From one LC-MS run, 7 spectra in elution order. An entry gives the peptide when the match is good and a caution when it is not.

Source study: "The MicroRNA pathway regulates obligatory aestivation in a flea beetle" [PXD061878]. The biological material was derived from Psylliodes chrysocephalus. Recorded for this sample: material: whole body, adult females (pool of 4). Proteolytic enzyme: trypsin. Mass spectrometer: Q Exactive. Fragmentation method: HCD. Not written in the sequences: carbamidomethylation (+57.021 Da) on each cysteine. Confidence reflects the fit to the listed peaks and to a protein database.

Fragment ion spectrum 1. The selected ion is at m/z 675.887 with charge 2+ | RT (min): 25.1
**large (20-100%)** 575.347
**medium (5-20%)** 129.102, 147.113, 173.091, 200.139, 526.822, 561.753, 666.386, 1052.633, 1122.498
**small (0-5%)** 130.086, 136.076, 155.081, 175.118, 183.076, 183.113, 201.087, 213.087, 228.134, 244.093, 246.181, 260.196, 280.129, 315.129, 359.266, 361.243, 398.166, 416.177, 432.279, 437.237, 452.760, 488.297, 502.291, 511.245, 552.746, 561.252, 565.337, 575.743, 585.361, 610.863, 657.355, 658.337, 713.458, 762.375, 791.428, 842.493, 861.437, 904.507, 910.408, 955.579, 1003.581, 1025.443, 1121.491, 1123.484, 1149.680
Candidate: EAPPLEKPEIVK via the M+1 peak
Confidence: 99%
Elemental formula: C62H104N14O19
Intensity explained: 64%
Bond coverage: 10 of 11
Protein match: 40S ribosomal protein S15 (PSYICH_LOCUS1967, A0A9P0G803)
Stretches of unproven order: P8-E9
Assigned peaks: 147.11 y1, 246.18 y2, 359.27 y3, 585.36 y5, 713.46 y6, 842.49 y7, 955.58 y8, 1052.63 y9, 526.82 y9^2, 1149.68 y10, 575.35 y10^2, 610.86 y11^2, 201.09 b2, 129.10 y1-18, 130.09 y1-17, 183.08 b2-18, 280.13 b3-18, 173.09 a2, 666.39 precursor-18^2, 437.24 internal-PPLE, 565.34 internal-PPLEK

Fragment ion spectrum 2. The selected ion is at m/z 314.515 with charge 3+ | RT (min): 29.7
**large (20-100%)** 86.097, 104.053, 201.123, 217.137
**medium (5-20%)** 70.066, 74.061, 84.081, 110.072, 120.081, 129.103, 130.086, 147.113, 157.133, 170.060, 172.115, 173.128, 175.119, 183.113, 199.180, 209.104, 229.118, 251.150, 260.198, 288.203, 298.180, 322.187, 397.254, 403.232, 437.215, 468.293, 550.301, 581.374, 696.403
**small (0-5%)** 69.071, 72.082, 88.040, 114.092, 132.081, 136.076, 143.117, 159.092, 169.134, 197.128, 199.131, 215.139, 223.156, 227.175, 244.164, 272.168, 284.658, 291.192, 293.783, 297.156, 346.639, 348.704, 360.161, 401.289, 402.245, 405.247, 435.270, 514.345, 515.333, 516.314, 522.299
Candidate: MLDLAHIK via the M+1 peak
Confidence: 99%
Elemental formula: C42H73N11O11S
Intensity explained: 72%
Bond coverage: 7 of 7
Protein match: ATP-binding cassette sub-family E member 1 (PSYICH_LOCUS8465, A0A9P0CXC8)
Stretches of unproven order: none
Assigned peaks: 147.11 y1, 74.06 y1^2, 260.20 y2, 397.25 y3, 199.13 y3^2, 468.29 y4, 581.37 y5, 291.19 y5^2, 696.40 y6, 348.70 y6^2, 405.25 y7^2, 360.16 b3, 129.10 y1-18, 130.09 y1-17, 217.14 a2, 201.12 internal-LD-28, 209.10 internal-AH, 223.16 internal-HI-28, 229.12 internal-LD, 251.15 internal-HI, 322.19 internal-LAH, 435.27 internal-LAHI, 437.22 internal-DLAH, 84.08 imm. K-17, 86.10 imm. L/I, 88.04 imm. D, 104.05 imm. M, 110.07 imm. H

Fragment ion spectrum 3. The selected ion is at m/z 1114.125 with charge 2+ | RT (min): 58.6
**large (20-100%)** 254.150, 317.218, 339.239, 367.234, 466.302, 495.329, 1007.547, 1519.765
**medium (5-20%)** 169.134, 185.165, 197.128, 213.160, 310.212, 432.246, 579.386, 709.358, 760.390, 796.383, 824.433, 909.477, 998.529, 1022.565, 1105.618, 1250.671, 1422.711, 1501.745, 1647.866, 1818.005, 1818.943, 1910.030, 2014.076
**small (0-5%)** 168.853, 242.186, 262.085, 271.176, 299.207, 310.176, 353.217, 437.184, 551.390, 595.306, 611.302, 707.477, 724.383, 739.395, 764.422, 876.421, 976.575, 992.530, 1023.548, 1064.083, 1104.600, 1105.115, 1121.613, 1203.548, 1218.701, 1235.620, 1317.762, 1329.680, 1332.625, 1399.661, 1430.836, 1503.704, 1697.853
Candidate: VIPVGLKPGDEVILSNYDGIK via the M+1 peak
Confidence: 99%
Elemental formula: C102H168N24O31
Intensity explained: 89%
Bond coverage: 16 of 20
Protein match: 10 kDa heat shock protein, mitochondrial (PSYICH_LOCUS2647, A0A9P0CJL6)
Stretches of unproven order: V4-G5, G9-D10, G19-K21
Assigned peaks: 317.22 y3, 432.25 y4, 595.31 y5, 709.36 y6, 796.38 y7, 909.48 y8, 1022.57 y9, 1121.61 y10, 1250.67 y11, 1422.71 y13, 1519.77 y14, 760.39 y14^2, 1647.87 y15, 824.43 y15^2, 2014.08 y19, 1007.55 y19^2, 1064.08 y20^2, 213.16 b2, 310.21 b3, 466.30 b5, 579.39 b6, 707.48 b7, 976.58 b10, 1105.62 b11, 1317.76 b13, 1430.84 b14, 1910.03 b18, 242.19 y2-18, 299.21 y3-18, 1501.75 y14-18, 998.53 y19-18^2, 185.17 a2, 551.39 a6, 1104.60 precursor-18^2, 1105.12 precursor-17^2, 169.13 internal-PV-28, 197.13 internal-PV, 254.15 internal-PVG, 339.24 internal-LKP, 367.23 internal-IPVG, 495.33 internal-PVGLK, 611.30 internal-PGDEVI

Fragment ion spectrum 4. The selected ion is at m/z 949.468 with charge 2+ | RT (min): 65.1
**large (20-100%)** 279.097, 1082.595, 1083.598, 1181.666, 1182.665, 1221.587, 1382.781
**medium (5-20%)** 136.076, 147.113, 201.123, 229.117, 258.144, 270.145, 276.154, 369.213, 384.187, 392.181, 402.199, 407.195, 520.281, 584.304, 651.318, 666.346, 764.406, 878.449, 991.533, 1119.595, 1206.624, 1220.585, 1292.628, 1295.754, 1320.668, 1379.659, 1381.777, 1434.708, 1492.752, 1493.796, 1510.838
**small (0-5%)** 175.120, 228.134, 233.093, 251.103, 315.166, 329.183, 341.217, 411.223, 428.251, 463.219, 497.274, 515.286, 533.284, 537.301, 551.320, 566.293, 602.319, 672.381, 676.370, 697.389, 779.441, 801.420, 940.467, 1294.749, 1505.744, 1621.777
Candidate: YDLANNSQLNLMLMEK via the M+1 peak
Confidence: 99%
Elemental formula: C81H133N21O27S2
Intensity explained: 30%
Bond coverage: 14 of 15
Protein match: Uncharacterized protein (PSYICH_LOCUS4384, A0A9P0CR35)
Stretches of unproven order: Y1-D2
Assigned peaks: 147.11 y1, 276.15 y2, 407.20 y3, 520.28 y4, 651.32 y5, 764.41 y6, 878.45 y7, 991.53 y8, 1119.60 y9, 1206.62 y10, 1320.67 y11, 1434.71 y12, 1505.74 y13, 279.10 b2, 392.18 b3, 463.22 b4, 1621.78 b14, 258.14 y2-18, 251.10 a2, 329.18 internal-SQL, 341.22 internal-LNL, 136.08 imm. Y

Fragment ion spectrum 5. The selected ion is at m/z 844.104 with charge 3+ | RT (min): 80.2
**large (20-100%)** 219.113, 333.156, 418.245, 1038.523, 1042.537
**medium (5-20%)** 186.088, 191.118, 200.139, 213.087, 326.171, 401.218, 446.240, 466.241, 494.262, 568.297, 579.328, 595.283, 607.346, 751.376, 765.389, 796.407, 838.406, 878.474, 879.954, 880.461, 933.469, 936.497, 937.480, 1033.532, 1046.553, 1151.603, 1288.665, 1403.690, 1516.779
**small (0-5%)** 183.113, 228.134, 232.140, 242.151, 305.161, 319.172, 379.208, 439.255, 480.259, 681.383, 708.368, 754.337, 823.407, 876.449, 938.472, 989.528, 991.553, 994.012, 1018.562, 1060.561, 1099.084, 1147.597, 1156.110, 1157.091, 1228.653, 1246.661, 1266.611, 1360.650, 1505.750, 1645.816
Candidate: FANIPDILELDHLTVSGDVTFGR via the M+1 peak
Confidence: 99%
Elemental formula: C114H177N29O36
Intensity explained: 77%
Bond coverage: 19 of 22
Protein match: UTP--glucose-1-phosphate uridylyltransferase (PSYICH_LOCUS2641, A0A9P0CL36)
Stretches of unproven order: F1-A2, G17-D18, G22-R23
Assigned peaks: 232.14 y2, 379.21 y3, 480.26 y4, 579.33 y5, 751.38 y7, 838.41 y8, 937.48 y9, 1038.52 y10, 1151.60 y11, 1288.67 y12, 1403.69 y13, 1516.78 y14, 1645.82 y15, 823.41 y15^2, 879.95 y16^2, 936.50 y17^2, 994.01 y18^2, 1042.54 y19^2, 1099.08 y20^2, 1156.11 y21^2, 219.11 b2, 333.16 b3, 446.24 b4, 1033.53 y19-18^2, 1147.60 y21-17^2, 191.12 a2, 305.16 a3, 418.25 a4, 186.09 internal-AN, 200.14 internal-NI-28, 213.09 internal-PD, 228.13 internal-NI, 326.17 internal-IPD, 439.26 internal-IPDI, 568.30 internal-PDILE, 681.38 internal-PDILEL, 880.46 y16^2+i

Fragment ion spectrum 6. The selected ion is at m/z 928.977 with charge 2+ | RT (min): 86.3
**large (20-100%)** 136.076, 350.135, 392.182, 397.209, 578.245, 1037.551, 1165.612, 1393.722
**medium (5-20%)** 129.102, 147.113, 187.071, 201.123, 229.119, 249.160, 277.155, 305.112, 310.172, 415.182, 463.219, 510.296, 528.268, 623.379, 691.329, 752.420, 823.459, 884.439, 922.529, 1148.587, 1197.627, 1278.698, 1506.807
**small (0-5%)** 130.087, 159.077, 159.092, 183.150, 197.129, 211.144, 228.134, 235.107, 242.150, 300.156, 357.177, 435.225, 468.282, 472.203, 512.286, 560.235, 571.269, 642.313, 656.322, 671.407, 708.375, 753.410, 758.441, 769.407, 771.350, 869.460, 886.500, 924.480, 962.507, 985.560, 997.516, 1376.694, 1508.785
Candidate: DAYIDIQDVAELISYK via the M+1 peak
Confidence: 99%
Elemental formula: C84H130N18O29
Intensity explained: 83%
Bond coverage: 14 of 15
Protein match: Indole-3-acetaldehyde oxidase (PSYICH_LOCUS2280, A0A9P0CKE7)
Stretches of unproven order: D1-A2
Assigned peaks: 147.11 y1, 310.17 y2, 397.21 y3, 510.30 y4, 623.38 y5, 752.42 y6, 823.46 y7, 922.53 y8, 1037.55 y9, 1165.61 y10, 1278.70 y11, 1393.72 y12, 1506.81 y13, 187.07 b2, 350.14 b3, 463.22 b4, 578.25 b5, 691.33 b6, 129.10 y1-18, 130.09 y1-17, 1148.59 y10-17, 1376.69 y12-17, 560.24 b5-18, 159.08 a2, 435.23 a4, 201.12 internal-IS, 229.12 internal-ID, 235.11 internal-AY, 242.15 internal-IQ, 249.16 internal-YI-28, 277.16 internal-YI, 300.16 internal-VAE, 357.18 internal-DIQ, 392.18 internal-YID, 415.18 internal-DVAE, 472.20 internal-DIQD, 136.08 imm. Y

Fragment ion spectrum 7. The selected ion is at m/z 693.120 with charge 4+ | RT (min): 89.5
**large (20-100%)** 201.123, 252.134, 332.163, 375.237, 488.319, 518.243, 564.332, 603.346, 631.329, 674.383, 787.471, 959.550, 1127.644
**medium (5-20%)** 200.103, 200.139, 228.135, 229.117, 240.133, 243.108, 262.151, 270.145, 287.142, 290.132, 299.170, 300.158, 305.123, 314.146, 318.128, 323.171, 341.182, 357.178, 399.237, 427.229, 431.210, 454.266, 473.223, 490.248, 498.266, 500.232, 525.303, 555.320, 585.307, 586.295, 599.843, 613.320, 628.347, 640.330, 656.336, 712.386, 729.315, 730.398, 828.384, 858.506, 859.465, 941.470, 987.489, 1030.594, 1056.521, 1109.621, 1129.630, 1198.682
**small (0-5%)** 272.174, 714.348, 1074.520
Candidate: SLMWIVEQSAAQNIAPATALADIVSR[+14.0157]
Confidence: 50%
Other possibilities: SLMWIVEQSAAQNIAPATALAD[+14.0157]IVSR, 10%; another sequence or form, 40%
Positional isomers that this scan does not fully resolve.
Assigned peaks for the first candidate: 375.24 y3, 488.32 y4, 603.35 y5, 674.38 y6, 787.47 y7, 858.51 y8, 959.55 y9, 1030.59 y10, 1127.64 y11, 564.33 y11^2, 1198.68 y12, 599.84 y12^2, 201.12 b2, 332.16 b3, 518.24 b4, 631.33 b5, 730.40 b6, 987.49 b8, 1074.52 b9, 1109.62 y11-18, 555.32 y11-18^2, 500.23 b4-18, 613.32 b5-18, 712.39 b6-18, 1056.52 b9-18, 490.25 a4, 200.10 internal-AQ, 200.14 internal-NI-28, 228.14 internal-NI, 229.12 internal-VE, 240.13 internal-APA, 243.11 internal-QN, 252.13 internal-PAT-18, 270.15 internal-PAT, 290.13 internal-MW-28, 299.17 internal-NIA, 300.16 internal-LAD, 314.15 internal-AQN, 318.13 internal-MW, 341.18 internal-APAT, 357.18 internal-VEQ, 399.24 internal-WIV, 427.23 internal-AQNI, 431.21 internal-LMW, 454.27 internal-PATAL, 525.30 internal-PATALA